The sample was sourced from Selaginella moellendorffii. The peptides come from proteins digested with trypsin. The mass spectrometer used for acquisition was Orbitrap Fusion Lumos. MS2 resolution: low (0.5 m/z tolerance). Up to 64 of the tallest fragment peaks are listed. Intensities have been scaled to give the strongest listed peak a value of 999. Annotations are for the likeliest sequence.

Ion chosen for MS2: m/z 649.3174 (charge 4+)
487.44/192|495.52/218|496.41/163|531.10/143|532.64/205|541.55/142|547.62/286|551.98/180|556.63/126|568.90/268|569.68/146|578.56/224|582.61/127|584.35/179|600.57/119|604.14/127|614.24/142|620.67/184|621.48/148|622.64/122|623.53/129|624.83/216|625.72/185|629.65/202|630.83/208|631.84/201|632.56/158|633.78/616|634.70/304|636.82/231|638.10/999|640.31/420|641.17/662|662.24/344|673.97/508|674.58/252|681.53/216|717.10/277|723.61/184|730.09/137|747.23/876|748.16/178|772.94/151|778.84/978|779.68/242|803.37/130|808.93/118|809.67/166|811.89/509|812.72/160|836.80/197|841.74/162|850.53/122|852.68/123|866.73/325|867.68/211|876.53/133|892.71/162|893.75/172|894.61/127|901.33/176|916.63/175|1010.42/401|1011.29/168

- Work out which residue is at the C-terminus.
  R, that is, arginine.

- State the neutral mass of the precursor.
  (m/z − 1.00728) × 4 = 2593.240 Da.

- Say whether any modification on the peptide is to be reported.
  Yes, it is modified: oxidation on M2.

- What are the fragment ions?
  662.24: y11++, 747.23: y13++ +GL, 811.89: y14++ +E, 1010.42: y18++, 673.97: y18+++, 778.84: y20+++ +WK, 487.44: b8++, 551.98: b9++ +E, 636.82: b11++ +GL, 730.09: b12++ +W, 803.37: b13++ +F

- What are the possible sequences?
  {"NM[Oxidation]WKPTAQEGLWFHGGNLHQAR": "almost certain, 98%"}